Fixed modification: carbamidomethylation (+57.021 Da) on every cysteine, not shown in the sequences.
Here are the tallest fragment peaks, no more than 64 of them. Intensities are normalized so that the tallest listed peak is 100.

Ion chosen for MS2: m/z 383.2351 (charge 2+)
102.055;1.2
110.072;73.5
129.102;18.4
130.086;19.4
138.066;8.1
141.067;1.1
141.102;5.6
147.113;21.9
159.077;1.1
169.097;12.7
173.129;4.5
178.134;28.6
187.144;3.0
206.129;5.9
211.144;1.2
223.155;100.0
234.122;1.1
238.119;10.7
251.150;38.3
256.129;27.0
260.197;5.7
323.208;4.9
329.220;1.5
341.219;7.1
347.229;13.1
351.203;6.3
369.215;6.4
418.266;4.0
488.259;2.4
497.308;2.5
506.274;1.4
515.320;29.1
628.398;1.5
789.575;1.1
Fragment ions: 110.072 is imm H | 129.102 is y1-H2O | 130.086 is y1-NH3 | 141.067 is int. AS-H2O | 141.102 is int. PA-CO | 147.113 is y1 | 159.077 is int. AS | 169.097 is int. PA | 211.144 is int. IP | 223.155 is a2 | 238.119 is int. PAS-H2O | 251.150 is b2 | 256.129 is int. PAS | 260.197 is y2 | 329.220 is y3-H2O | 347.229 is y3 | 369.215 is int. IPAS | 418.266 is y4 | 488.259 is b5-H2O | 497.308 is y5-H2O | 506.274 is b5 | 515.320 is y5 | 628.398 is y6
Call: HIPASLK (confidence 99%)
Monoisotopic mass: 764.4545 Da
Precursor mass error: +1.5 ppm
Matched intensity: 85%
Backbone bonds with an ion: 6 of 6
From protein: Lipoprotein (TPE_2514, S6A508)
Protein positions: 685-691

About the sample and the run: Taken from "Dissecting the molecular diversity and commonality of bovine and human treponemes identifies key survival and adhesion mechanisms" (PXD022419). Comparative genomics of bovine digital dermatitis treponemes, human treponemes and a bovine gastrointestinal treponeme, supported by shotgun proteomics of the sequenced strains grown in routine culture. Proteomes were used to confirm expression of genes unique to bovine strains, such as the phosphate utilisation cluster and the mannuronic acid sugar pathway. Experimental condition: organism: Treponema pedis; material: cell pellet. Protein cleavage by trypsin. The data come from Q Exactive.